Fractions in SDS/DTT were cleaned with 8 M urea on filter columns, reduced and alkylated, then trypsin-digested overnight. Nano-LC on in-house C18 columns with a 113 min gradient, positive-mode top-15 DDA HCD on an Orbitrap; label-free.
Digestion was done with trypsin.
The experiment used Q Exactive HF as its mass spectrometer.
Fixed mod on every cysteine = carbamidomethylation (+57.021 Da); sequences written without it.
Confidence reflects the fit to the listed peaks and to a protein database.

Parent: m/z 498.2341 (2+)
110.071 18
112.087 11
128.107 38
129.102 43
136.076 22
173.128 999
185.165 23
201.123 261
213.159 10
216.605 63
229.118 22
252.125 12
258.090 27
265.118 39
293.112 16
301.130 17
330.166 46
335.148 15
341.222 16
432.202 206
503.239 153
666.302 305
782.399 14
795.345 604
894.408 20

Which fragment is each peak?
335.148 y2 +CR; 432.202 y3 +P; 503.239 y4 +A; 252.125 y4++; 666.302 y5 +Y; 795.345 y6 +E; 894.408 y7 +V; 201.123 b2 +TV; 330.166 b3 +E; 173.128 a2; 229.118 internal VE; 258.090 internal PC; 265.118 internal EY-CO; 293.112 internal EY; 112.087 Imm-R-NH3; 136.076 Imm-Y

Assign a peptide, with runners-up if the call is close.
TVEYAPCR, 0.99

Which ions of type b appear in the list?
b2 and b3.

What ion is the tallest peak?
Assignment for m/z 173.128: a2, i.e. the first 2 residues (TV), charge 1+, minus CO.